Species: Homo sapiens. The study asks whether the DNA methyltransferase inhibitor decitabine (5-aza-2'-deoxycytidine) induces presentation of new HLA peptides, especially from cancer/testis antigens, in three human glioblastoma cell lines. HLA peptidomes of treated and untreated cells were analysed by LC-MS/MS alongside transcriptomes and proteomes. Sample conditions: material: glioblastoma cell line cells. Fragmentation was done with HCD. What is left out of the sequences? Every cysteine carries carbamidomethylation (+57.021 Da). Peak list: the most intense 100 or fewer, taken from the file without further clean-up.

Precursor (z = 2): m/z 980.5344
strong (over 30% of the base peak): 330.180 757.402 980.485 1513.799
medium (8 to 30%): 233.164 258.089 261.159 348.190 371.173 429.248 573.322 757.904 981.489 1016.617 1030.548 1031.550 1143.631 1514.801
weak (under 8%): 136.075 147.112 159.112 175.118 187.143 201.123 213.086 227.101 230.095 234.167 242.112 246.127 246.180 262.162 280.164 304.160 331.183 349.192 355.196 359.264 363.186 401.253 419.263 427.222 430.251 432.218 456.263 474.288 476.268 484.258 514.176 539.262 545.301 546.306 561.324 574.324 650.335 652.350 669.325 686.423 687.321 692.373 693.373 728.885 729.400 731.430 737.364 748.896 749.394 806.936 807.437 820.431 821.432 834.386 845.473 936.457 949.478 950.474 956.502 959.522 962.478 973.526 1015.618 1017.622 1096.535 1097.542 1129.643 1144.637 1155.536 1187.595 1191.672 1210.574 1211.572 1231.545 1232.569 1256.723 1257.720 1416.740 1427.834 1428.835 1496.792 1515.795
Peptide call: FLSVPCILGQNGISDLVK
How sure: very likely, 90%
Modifications: only the fixed ones | Formula: C88H146N22O26S | Precursor mass error: +2.2 ppm | Source protein: L-lactate dehydrogenase A chain (LDHA, P00338) | Position in protein: 288-305 | Neutral mass: 1959.054 Da | Order taken from the database: F1-L2, G12-I13
Peaks accounted for: 147.112 is y1 | 246.180 is y2 | 359.264 is y3 | 474.288 is y4 | 561.324 is y5 | 731.430 is y7 | 845.473 is y8 | 973.526 is y9 | 1030.548 is y10 | 1143.631 is y11 | 1256.723 is y12 | 1416.740 is y13 | 1513.799 is y14 | 757.402 is y14²⁺ | 806.936 is y15²⁺ | 261.159 is b2 | 348.190 is b3 | 956.502 is y9-NH3 | 748.896 is y14-NH3²⁺ | 330.180 is b3-H2O | 429.248 is b4-H2O | 233.164 is a2 | 201.123 is internal LS | 230.095 is internal PC-CO | 258.089 is internal PC | 371.173 is internal PCI | 484.258 is internal PCIL | 234.167 is a2 13C | 262.162 is b2 13C | 331.183 is b3-H2O 13C | 349.192 is b3 13C | 430.251 is b4-H2O 13C | 749.394 is y14-NH3²⁺ 13C | 757.904 is y14²⁺ 13C | 807.437 is y15²⁺ 13C | 1031.550 is y10 13C | 1144.637 is y11 13C | 1257.720 is y12 13C | 1514.801 is y14 13C | 1515.795 is y14 13C2